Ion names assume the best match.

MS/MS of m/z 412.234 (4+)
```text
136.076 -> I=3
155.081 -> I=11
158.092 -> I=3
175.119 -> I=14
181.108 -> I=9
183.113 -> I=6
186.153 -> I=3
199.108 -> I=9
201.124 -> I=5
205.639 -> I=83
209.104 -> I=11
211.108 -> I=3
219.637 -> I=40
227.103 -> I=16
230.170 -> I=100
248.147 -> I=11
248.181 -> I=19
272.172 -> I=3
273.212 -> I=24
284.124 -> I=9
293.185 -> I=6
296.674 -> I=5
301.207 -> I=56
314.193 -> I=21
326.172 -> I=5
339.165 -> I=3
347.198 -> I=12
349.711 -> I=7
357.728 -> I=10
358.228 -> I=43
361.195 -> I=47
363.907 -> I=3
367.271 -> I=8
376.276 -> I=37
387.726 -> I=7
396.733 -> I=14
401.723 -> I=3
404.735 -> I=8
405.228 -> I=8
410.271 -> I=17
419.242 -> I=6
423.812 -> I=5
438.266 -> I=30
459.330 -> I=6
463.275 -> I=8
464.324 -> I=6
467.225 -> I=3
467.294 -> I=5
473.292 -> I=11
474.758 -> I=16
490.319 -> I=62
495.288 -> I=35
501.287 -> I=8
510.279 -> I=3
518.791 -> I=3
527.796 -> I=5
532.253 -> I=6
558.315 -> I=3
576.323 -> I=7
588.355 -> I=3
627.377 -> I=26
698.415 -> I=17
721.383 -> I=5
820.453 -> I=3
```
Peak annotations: y1 376.276; y2 490.319; y3 627.377; y3(2+) 314.193; y4 698.415; y4(2+) 349.711; y6(2+) 463.275; y7(2+) 527.796; y8(2+) 576.323; b1 301.207; b2 438.266; b2(2+) 219.637; b3 495.288; b3(2+) 248.147; b4(2+) 296.674; b5 721.383; b5(2+) 361.195; b6 820.453; b7(2+) 474.758; b8(2+) 510.279; y2-NH3 473.292; y5-NH3(2+) 405.228; y7-H2O(2+) 518.791; b6-H2O(2+) 401.723; a1 273.212; a2 410.271; a3 467.294; GP internal 155.081; AH-CO internal 181.108; PE-CO internal 199.108; AH internal 209.104; PE internal 227.103; GPE internal 284.124; PEV internal 326.172; cleaved tag 230.170
Best hit: (tmt)-AHGPEVQAHNK(tmt)
Confidence: high, 99%
Alternative assignments: none found
Molecular formula: C66[13C]8H118N20[15N]2O20
Protein's organism: Homo sapiens
Order not fixed by the main ion series: none

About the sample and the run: The sample originates from Homo sapiens. Conditions of this sample: material: lung tissue; clinical group: never-smoker lung adenocarcinoma without EGFR or ALK alteration; extract: tryptic peptides, high-pH reversed-phase fraction, global proteome; fraction: 8. The proteins were cleaved with trypsin. Instrument: Q Exactive, HCD.